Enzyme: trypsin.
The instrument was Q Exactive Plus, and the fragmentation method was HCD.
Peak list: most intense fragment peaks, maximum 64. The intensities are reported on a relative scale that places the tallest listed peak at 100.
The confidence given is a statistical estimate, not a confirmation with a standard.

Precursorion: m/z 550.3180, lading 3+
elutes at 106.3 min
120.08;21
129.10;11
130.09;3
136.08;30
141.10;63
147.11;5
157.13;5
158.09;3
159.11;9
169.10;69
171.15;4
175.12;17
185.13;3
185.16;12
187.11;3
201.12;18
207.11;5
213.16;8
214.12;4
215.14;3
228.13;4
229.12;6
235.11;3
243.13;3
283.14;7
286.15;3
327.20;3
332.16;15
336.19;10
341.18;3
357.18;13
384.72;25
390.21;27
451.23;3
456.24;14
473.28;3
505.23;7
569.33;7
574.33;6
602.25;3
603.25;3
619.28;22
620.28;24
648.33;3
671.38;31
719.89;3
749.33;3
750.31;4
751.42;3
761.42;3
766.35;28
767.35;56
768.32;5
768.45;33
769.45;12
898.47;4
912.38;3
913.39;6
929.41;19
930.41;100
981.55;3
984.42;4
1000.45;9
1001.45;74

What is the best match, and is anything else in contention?
- DIQVIVNVPPTVQAR, confident, 99%

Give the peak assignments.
[(158.09, "y1-17"), (175.12, "y1"), (201.12, "a2"), (229.12, "b2"), (336.19, "y6^2+"), (357.18, "b3"), (384.72, "y7^2+"), (456.24, "b4"), (473.28, "y4"), (569.33, "b5"), (574.33, "y5"), (671.38, "y6"), (981.55, "y9")]

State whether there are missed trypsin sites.
None present.